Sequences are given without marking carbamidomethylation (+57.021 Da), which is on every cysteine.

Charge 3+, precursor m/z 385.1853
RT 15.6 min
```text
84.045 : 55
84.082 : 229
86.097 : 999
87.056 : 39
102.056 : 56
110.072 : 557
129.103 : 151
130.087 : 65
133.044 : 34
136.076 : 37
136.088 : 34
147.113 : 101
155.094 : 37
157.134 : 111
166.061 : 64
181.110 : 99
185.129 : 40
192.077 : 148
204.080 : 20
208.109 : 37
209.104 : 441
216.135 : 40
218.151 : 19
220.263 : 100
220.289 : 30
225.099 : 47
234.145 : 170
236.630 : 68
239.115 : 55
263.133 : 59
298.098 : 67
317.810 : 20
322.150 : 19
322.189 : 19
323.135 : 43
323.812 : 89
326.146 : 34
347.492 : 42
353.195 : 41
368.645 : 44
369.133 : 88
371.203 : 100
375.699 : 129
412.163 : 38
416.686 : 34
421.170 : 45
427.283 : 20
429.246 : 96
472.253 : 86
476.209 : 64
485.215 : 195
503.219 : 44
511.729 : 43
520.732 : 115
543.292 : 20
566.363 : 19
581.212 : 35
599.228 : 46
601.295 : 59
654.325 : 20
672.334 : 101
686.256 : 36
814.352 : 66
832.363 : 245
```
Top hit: IAHCAETHSK
Probability: 99%
Alternatives: none found
Chemical formula: C47H76N16O16S; Bonds covered: 9 of 9; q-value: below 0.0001; Species: Drosophila melanogaster; Order taken from the database: none
Explained peaks:
| m/z | ion |
|---|---|
| 84.045 | imm. E-18 |
| 84.082 | imm. K-17 |
| 86.097 | imm. L/I |
| 102.056 | imm. E |
| 110.072 | imm. H |
| 129.103 | y1-18 |
| 130.087 | y1-17 |
| 133.044 | imm. C(cam) |
| 147.113 | y1 |
| 157.134 | a2 |
| 181.110 | AH-28 internal |
| 185.129 | b2 |
| 209.104 | AH internal |
| 216.135 | y2-18 |
| 225.099 | HS internal |
| 234.145 | y2 |
| 236.630 | y4^2+ |
| 239.115 | TH internal |
| 298.098 | HC internal |
| 322.189 | b3 |
| 323.812 | y8^3+ |
| 326.146 | THS internal |
| 347.492 | y9^3+ |
| 353.195 | y3-18 |
| 369.133 | AHC internal |
| 371.203 | y3 |
| 416.686 | y7^2+ |
| 472.253 | y4 |
| 476.209 | y8-18^2+ |
| 485.215 | y8^2+ |
| 511.729 | y9-18^2+ |
| 520.732 | y9^2+ |
| 601.295 | y5 |
| 654.325 | y6-18 |
| 672.334 | y6 |
| 814.352 | y7-18 |
| 832.363 | y7 |

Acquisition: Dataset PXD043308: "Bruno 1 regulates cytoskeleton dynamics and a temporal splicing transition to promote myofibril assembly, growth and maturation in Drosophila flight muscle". The specimen is from Drosophila melanogaster. Sample conditions: material: flight muscle. Digest: trypsin. MS/MS on Q Exactive HF, fragmentation by HCD.